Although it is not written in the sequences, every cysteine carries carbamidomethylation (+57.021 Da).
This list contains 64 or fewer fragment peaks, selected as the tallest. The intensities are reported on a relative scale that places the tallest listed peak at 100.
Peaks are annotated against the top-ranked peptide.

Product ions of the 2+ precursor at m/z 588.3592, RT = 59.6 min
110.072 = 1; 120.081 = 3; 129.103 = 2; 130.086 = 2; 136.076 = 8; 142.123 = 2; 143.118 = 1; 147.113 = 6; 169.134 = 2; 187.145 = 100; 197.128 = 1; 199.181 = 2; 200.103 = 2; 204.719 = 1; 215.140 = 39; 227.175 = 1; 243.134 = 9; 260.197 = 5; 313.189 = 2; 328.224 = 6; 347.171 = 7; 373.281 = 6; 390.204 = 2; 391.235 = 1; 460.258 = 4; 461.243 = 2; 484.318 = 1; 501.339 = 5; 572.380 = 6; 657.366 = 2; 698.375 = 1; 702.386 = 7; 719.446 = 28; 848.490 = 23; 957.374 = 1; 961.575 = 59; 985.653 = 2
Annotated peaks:
m/z 147.113: y1+
m/z 260.197: y2+
m/z 373.281: y3+
m/z 129.103: y1-H2O+
m/z 130.086: y1-NH3+
m/z 120.081: Imm-F
Assignment: VDIQ(deam)FAKLLK [65%]

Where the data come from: The sample material stems from Homo sapiens. Fragmented using HCD.